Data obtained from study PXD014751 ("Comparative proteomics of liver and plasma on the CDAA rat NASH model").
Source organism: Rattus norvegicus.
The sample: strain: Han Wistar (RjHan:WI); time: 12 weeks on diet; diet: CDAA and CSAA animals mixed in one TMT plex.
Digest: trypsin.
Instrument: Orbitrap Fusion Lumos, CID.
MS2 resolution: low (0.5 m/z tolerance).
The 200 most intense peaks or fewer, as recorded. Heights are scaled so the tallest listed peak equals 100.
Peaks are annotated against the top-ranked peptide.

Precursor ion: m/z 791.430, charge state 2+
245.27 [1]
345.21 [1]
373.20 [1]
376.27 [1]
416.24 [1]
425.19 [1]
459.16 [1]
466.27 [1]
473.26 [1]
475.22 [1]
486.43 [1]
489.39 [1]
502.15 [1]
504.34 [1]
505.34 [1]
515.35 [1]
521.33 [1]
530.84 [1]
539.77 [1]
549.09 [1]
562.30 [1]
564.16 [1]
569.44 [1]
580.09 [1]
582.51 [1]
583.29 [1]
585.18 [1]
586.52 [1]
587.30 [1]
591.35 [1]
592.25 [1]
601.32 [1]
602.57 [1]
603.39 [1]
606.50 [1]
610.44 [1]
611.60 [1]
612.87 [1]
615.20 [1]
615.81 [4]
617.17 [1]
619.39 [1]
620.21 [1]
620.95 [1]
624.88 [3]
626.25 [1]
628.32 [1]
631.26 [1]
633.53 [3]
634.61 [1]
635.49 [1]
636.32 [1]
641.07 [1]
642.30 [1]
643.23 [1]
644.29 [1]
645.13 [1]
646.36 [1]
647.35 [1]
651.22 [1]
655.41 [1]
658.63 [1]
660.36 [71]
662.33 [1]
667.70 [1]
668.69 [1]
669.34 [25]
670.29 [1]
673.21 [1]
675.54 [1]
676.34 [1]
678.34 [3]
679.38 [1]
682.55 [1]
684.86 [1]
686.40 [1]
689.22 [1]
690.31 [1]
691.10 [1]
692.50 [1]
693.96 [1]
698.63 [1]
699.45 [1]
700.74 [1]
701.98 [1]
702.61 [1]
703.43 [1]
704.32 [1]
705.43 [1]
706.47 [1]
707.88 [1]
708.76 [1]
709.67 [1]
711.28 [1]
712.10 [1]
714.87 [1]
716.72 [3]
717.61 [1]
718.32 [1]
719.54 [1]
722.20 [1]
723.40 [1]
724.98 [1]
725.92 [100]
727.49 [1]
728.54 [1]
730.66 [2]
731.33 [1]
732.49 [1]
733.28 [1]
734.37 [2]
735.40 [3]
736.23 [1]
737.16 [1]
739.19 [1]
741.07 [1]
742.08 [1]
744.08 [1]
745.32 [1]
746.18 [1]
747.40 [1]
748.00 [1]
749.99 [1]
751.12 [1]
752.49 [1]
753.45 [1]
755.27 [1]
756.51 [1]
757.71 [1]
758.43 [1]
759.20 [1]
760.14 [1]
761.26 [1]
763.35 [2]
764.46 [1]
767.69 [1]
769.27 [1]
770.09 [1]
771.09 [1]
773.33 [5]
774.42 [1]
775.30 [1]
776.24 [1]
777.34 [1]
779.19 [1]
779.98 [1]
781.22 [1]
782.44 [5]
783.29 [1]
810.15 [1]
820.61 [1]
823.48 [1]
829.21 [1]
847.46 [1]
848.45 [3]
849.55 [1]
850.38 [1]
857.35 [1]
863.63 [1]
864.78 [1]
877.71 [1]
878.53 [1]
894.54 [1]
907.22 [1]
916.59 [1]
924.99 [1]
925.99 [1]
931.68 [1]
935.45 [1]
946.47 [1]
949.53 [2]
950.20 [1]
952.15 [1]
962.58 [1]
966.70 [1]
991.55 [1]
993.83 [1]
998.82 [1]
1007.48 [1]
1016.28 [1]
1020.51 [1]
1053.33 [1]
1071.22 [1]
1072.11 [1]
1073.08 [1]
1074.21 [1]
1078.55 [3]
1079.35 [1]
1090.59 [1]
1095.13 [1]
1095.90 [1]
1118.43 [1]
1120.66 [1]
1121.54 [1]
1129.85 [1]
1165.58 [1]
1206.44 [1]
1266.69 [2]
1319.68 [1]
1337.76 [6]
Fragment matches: 633.53 is y6, 735.40 is b5, 848.45 is b6, 1078.55 is b8, 1337.76 is b11, 669.34 is b11²⁺, 782.44 is prec-H2O²⁺, 634.61 is y6 M+1, 736.23 is b5 M+1, 849.55 is b6 M+1
Proposed peptides:
  [TMT6plex]-DGSFVLTESTAIL (prob. 90%)
Modifications: a TMT 6/10/11-plex tag on the N-terminus
Share of listed intensity explained: 15%
Taxon: Rattus norvegicus
Precursor neutral mass: 1580.845 Da